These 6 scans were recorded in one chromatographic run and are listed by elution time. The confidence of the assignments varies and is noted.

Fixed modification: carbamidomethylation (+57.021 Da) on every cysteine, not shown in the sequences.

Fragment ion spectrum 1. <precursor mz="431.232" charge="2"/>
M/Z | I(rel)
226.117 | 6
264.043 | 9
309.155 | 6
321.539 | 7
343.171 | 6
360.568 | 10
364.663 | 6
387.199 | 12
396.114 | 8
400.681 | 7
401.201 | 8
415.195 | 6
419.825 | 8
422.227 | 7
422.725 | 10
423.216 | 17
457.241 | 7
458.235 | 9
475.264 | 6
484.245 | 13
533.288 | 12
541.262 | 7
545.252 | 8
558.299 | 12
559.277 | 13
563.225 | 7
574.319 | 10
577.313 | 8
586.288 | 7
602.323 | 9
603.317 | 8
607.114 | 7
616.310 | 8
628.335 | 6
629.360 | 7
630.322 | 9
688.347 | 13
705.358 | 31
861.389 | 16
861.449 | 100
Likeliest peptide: RETATAGR - near certain, 98%
Annotation: y5 (475.26), y7 (705.36), b3 (387.20), b4 (458.24), b5 (559.28), b6 (630.32), y6-H2O (558.30), b5-H2O (541.26), a6 (602.32), parent-H2O²⁺ (422.23), parent-NH3²⁺ (422.73), parent (861.45)

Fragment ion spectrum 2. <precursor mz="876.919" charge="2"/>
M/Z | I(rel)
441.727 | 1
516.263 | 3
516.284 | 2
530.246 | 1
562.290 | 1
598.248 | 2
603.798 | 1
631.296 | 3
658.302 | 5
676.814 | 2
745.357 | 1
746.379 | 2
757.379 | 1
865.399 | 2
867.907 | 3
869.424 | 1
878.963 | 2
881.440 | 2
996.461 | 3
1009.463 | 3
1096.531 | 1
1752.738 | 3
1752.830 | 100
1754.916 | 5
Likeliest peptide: ATLDEQVDHIDFHGR - near certain, 99%
Annotation: y4 (516.26), y5 (631.30), y7 (881.44), y8 (996.46), y11²⁺ (676.81), b5 (530.25), b6 (658.30), b7 (757.38), b9 (1009.46), y10-NH3²⁺ (603.80), parent-H2O²⁺ (867.91), parent (1752.83)

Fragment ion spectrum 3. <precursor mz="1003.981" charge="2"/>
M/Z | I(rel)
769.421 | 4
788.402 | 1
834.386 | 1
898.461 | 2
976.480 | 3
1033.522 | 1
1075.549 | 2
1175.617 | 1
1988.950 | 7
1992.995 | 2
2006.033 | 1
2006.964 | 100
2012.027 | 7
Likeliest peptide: EALSGDNVWHEPSPAEIR - toss-up, 60%
Annotation: y7 (769.42), y8 (898.46), parent (2006.96)

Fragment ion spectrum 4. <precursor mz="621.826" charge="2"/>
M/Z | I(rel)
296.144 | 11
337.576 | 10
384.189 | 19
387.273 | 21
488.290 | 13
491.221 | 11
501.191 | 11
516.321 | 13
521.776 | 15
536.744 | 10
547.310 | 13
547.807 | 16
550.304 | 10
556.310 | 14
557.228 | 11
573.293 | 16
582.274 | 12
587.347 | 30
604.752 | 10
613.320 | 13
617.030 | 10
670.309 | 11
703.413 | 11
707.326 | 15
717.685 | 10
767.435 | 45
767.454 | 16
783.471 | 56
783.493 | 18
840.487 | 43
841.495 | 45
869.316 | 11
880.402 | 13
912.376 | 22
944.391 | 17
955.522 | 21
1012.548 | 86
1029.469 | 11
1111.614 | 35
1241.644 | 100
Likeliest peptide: MVGDGPVAEVLR - near certain, 99%
Annotation: y3 (387.27), y4 (516.32), y5 (587.35), y7 (783.47), y8 (840.49), y9 (955.52), y10 (1012.55), y11 (1111.61), y11²⁺ (556.31), b6 (557.23), y11-H2O²⁺ (547.31), parent-NH3²⁺ (613.32), y11-H2O²⁺ M+1 (547.81), y8 M+1 (841.50)

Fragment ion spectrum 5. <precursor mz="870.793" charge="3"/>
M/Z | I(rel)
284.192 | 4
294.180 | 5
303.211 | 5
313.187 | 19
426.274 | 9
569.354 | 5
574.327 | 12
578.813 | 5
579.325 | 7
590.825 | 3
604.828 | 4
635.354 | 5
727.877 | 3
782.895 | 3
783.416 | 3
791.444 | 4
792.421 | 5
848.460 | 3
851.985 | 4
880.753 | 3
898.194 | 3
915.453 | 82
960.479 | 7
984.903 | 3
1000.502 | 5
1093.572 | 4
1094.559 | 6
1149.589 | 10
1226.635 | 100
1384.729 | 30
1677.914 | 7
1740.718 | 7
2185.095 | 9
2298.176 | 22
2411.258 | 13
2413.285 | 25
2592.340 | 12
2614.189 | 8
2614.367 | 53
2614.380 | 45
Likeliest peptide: AQLIWRPYQLDPTLPEDGVDRK - very likely, 90%
Annotation: y2 (303.21), y5 (574.33), y8 (915.45), y11 (1226.64), y13²⁺ (727.88), y18 (2185.10), y19 (2298.18), y19²⁺ (1149.59), y20 (2411.26), b3 (313.19), b4 (426.27), b9²⁺ (578.81), b10²⁺ (635.35), b11 (1384.73), b14²⁺ (848.46), y14-H2O²⁺ (782.90), b14-H2O (1677.91), int LIWR (569.35)

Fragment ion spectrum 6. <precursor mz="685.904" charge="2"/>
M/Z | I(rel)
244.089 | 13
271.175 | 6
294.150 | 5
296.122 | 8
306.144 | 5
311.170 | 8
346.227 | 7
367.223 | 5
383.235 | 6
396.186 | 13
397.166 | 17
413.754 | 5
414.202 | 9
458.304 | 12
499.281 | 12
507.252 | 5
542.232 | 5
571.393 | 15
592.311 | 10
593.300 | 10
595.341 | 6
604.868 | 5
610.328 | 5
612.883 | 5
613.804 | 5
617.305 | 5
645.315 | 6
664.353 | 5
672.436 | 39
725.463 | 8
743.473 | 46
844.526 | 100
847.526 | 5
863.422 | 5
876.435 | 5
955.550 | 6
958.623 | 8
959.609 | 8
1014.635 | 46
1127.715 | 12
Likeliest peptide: ENLGLTATLIGLR - near certain, 99%
Annotation: y4 (458.30), y5 (571.39), y6 (672.44), y7 (743.47), y8 (844.53), y10 (1014.64), y11 (1127.72), b2 (244.09), b4 (414.20), y2-NH3 (271.18), y7-H2O (725.46), y8-H2O²⁺ (413.75), b4-H2O (396.19), b4-NH3 (397.17), b6-H2O (610.33)

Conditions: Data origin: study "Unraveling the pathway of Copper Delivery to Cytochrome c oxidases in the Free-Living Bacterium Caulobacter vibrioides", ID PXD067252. This sample is of Caulobacter vibrioides NA1000 origin. The sample: strain: NA1000; material: whole cells. The sample was digested using trypsin. Spectrometer: timsTOF Pro.